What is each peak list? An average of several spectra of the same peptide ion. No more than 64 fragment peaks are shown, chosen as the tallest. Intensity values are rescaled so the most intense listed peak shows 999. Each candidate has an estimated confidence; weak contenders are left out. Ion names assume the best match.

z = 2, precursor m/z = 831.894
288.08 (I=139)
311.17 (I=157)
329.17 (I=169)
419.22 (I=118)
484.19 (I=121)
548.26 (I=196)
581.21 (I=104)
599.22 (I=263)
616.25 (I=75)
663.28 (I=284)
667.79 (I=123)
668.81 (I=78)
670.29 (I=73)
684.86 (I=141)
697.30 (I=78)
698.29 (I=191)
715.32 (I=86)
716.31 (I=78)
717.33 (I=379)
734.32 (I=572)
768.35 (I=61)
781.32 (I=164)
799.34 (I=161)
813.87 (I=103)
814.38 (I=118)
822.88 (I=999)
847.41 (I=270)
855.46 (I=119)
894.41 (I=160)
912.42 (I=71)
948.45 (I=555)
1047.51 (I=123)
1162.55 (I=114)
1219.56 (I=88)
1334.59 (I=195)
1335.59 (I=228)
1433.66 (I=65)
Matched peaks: 822.88 -> parent-H2O²⁺, 734.32 -> y(7), 948.45 -> y(9), 717.33 -> y(14)²⁺, 663.28 -> y(6), 847.41 -> y(8), 599.22 -> b(6)-NH3, 1335.59 -> y(13) iso1, 548.26 -> y(5), 1334.59 -> y(13), 698.29 -> b(7)-NH3, 329.17 -> b(3), 799.34 -> b(8)-NH3, 311.17 -> b(3)-H2O, 288.08 -> internal N[Deamidated]GD, 667.79 -> y(13)²⁺, 1047.51 -> y(10), 484.19 -> b(5)-NH3, 419.22 -> y(4), 1162.55 -> y(11), 1219.56 -> y(12), 715.32 -> b(7), 697.30 -> b(7)-H2O, 716.31 -> y(7)-H2O, 616.25 -> b(6), 912.42 -> b(9)-NH3, 1433.66 -> y(14)
Putative peptide: QTVN[Deamidated]GDVTIADEGSQK - 99%
Molecular formula: C67H111N19O30 | Calculated monoisotopic mass: 1661.7744 Da | Matched intensity: 84% | Residues whose order the peaks leave open: Q1-T2, G13-K16

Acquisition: This one is from Zea mays. The spectra were recorded with CID fragmentation.